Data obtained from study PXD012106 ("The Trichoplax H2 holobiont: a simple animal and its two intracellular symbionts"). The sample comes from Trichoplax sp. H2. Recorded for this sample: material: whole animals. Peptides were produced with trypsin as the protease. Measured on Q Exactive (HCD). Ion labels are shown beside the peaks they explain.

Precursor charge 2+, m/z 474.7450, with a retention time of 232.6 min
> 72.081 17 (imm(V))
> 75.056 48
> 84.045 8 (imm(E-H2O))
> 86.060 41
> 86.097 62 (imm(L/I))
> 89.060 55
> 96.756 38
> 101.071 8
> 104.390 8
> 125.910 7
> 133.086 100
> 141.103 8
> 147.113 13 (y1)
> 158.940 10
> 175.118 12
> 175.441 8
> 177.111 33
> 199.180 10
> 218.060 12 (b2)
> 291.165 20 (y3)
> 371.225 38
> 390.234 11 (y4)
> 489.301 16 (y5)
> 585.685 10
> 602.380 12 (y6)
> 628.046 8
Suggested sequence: GC(+57.02)EIVVSGK, 99%
Modifications: carbamidomethylation on C2 | Theoretical neutral mass: 947.4746 Da | Precursor error: +0.9 ppm | Intensity explained: 28% | Backbone bonds with an ion: 6 of 8 | From protein: 30S ribosomal protein S3, chloroplastic (TRIADDRAFT_38207, B3S7B3) | Neutral mass: 947.475 Da | Stretches of unproven order: G1-C2, S7-G8